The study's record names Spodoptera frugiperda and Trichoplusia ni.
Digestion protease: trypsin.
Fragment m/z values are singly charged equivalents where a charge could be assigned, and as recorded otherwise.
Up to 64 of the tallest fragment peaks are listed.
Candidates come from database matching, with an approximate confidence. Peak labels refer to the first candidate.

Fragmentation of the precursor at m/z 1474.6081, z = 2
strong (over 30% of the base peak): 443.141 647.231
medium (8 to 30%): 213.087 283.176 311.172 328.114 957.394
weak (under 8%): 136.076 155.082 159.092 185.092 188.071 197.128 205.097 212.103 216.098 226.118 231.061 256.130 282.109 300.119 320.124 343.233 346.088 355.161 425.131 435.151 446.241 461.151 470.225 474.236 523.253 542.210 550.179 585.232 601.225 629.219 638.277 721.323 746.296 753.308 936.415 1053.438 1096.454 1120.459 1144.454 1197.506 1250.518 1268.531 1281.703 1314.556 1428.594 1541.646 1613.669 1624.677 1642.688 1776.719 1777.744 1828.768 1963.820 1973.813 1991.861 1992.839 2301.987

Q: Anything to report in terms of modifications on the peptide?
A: Yes, namely carbamidomethylation on C11 and carbamidomethylation on C14.

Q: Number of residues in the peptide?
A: It contains 28 residues.

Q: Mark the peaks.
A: 136.076 (imm Y), 155.082 (internal-PG), 159.092 (imm W), 185.092 (internal-PS), 197.128 (internal-VP), 205.097 (y1), 212.103 (internal-NP), 213.087 (internal-PD), 216.098 (b2), 231.061 (internal-DD), 282.109 (internal-PSD-H2O), 300.119 (internal-PSD), 311.172 (internal-PGGV), 320.124 (y2), 328.114 (internal-PDD), 346.088 (internal-DDD), 435.151 (y3), 443.141 (internal-PDDD), 470.225 (internal-PSDGL), 523.253 (internal-PGGVPD), 550.179 (y4), 629.219 (y5-H2O), 647.231 (y5), 746.296 (y6), 936.415 (b10), 957.394 (y9), 1096.454 (b11), 1120.459 (y10), 1197.506 (b12), 1250.518 (b13-H2O), 1268.531 (b13), 1541.646 (b15), 1624.677 (b16-H2O), 1642.688 (b16), 1828.768 (b18), 1973.813 (b19-H2O), 2301.987 (b23)

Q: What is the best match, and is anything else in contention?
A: TNPSDGLGGHC(cam)TAC(cam)LTGEYPGGVPDDDW
Probability: 99%